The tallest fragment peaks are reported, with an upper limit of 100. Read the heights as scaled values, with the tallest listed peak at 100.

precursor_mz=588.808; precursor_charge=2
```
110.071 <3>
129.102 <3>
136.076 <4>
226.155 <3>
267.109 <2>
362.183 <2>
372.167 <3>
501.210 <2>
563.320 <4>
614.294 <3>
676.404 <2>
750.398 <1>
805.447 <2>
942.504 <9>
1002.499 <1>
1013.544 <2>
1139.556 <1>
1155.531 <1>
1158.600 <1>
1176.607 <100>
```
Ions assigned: 563.320 -> y5, 676.404 -> y6, 805.447 -> y7, 942.504 -> y8, 1013.544 -> y9, 372.167 -> b3, 501.210 -> b4, 614.294 -> b5, 1002.499 -> b8, 1176.607 -> precursor, 110.071 -> imm H, 136.076 -> imm Y
Putative peptide: YAHELPKYGV
Confidence in the match: 0.99
Modifications: none | Formula: C56H81N13O15 | Calculated monoisotopic mass: 1175.5975 Da | Share of listed intensity explained: 91% | Cleavages seen: 6 of 9 | From protein: Large ribosomal subunit protein uL18 (RPL5, P46777) | Taxon: Homo sapiens | Measured neutral mass: 1175.601 Da | Order taken from the database: P6-Y8, G9-V10

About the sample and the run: Sample species: Homo sapiens. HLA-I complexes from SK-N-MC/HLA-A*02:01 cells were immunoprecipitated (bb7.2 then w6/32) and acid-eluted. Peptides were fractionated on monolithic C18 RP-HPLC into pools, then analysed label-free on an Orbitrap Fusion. Sample conditions: run type: fraction series; strain: SK-N-MC expressing HLA-A*02:01; material: cells; health: Ewing sarcoma; treatment: untreated; extract: HLA class I peptides (bb7.2 immunoprecipitation); fraction: 7. No protease step here; the peptides were measured undigested. Spectrometer: Orbitrap Fusion.